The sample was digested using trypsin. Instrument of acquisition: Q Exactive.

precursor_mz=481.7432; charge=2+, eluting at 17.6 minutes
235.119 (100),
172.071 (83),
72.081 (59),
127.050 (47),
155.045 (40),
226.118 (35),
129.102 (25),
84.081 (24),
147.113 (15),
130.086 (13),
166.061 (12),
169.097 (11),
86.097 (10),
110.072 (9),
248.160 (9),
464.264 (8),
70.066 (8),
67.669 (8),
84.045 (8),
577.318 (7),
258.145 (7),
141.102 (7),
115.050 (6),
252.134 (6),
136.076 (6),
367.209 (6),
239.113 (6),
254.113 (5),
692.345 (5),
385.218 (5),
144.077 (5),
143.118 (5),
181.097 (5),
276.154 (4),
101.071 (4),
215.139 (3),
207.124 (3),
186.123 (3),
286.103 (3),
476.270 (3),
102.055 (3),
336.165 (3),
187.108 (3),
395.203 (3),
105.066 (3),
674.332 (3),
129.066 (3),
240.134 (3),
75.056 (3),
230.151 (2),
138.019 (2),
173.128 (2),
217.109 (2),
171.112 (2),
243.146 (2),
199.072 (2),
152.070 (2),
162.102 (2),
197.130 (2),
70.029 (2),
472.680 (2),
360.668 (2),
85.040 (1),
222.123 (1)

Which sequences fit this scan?
GNVDTSLEK (secure, 99%)

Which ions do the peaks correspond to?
[(147.113, "y1"), (276.154, "y2"), (476.270, "y4"), (577.318, "y5"), (692.345, "y6"), (172.071, "b2"), (129.102, "y1-H2O"), (130.086, "y1-NH3"), (258.145, "y2-H2O"), (674.332, "y6-H2O"), (155.045, "b2-NH3"), (254.113, "b3-NH3"), (144.077, "a2"), (243.146, "a3"), (72.081, "V immonium"), (84.045, "E-H2O immonium"), (84.081, "K-NH3 immonium"), (86.097, "L/I immonium"), (102.055, "E immonium")]

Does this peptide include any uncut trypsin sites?
No.

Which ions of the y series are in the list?
y1, y2, y4, y5 and y6.